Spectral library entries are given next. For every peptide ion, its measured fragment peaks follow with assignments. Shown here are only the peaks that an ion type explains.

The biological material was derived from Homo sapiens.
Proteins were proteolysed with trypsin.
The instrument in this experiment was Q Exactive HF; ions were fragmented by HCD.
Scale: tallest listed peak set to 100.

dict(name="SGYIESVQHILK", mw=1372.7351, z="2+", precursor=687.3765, masses=[110.072,129.103,130.087,136.076,147.113,260.198,308.125,452.223,510.347,824.501,953.545], heights=[9.0,13.7,5.8,100.0,13.6,5.5,28.5,3.5,4.7,5.8,5.8], annotation=["immonium H","y1-H2O","y1-NH3","immonium Y","y1","y2","b3","internal SVQH","y4","y7","y8"])
ID confidence: 99%

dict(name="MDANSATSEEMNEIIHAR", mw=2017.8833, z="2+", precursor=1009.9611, masses=[110.072,175.119,246.156,247.076,383.216,496.300,983.513,1001.446,1112.554,1241.600,1328.631,1429.676,1482.706,1483.698,1500.720], heights=[50.8,100.0,64.8,24.1,51.4,32.5,28.8,28.9,32.5,23.5,49.8,58.0,30.4,60.0,24.6], annotation=["immonium H","y1","y2","b2","y3","y4","y8","precursor-NH3++","y9","y10","y11","y12","y13-H2O","y13-NH3","y13"])
ID confidence: 90%